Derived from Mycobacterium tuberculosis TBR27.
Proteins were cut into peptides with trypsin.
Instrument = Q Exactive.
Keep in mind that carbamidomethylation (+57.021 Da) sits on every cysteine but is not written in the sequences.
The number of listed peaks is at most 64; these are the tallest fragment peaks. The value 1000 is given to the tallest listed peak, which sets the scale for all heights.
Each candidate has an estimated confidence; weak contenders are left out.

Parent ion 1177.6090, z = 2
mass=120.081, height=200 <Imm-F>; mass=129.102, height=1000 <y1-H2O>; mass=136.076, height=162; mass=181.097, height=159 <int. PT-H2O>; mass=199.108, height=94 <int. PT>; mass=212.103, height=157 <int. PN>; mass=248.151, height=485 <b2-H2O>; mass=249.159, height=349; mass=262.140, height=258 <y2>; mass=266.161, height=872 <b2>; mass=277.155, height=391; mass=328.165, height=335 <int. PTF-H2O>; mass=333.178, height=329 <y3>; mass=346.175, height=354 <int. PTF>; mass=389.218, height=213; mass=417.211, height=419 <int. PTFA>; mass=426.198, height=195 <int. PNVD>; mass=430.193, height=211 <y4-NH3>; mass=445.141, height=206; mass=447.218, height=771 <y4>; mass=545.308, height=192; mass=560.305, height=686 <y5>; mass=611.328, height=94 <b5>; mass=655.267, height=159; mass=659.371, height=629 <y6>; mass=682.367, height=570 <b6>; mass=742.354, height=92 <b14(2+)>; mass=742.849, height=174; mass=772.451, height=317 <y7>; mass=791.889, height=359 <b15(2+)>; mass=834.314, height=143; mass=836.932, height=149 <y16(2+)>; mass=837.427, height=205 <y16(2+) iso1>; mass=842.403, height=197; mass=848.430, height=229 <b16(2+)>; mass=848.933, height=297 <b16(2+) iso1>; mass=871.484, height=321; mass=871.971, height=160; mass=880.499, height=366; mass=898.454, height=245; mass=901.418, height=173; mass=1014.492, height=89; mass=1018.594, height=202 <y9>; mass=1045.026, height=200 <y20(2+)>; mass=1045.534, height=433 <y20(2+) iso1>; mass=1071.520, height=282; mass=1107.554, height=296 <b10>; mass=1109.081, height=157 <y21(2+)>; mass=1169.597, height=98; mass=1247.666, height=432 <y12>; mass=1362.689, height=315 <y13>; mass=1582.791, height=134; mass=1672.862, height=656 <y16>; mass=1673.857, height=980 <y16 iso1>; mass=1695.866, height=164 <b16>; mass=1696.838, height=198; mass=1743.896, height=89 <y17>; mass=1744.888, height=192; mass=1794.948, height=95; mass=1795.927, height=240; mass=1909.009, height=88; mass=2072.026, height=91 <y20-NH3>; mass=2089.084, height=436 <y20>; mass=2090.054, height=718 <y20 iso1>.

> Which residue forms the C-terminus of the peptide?
Lysine, i.e. K.

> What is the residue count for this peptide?
A total of 22 residues.

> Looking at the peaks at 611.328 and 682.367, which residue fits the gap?
Subtraction gives 71.039, which matches the residue mass of alanine (A) (71.037).

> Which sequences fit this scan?
HKPTFAPNVDGGDFVIVINADK, probability 99%

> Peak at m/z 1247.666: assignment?
That's y12 at m/z 1247.666, in other words the last 12 residues (GGDFVIVINADK), charge 1+.

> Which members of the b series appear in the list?
b2, b5, b6, b10, b14, b15 and b16.

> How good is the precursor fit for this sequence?
The error is -1.4 ppm, given a calculated m/z of 1177.6106.

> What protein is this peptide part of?
Large ribosomal subunit protein uL13 (rplM, P9WHE1), residues 40 to 61.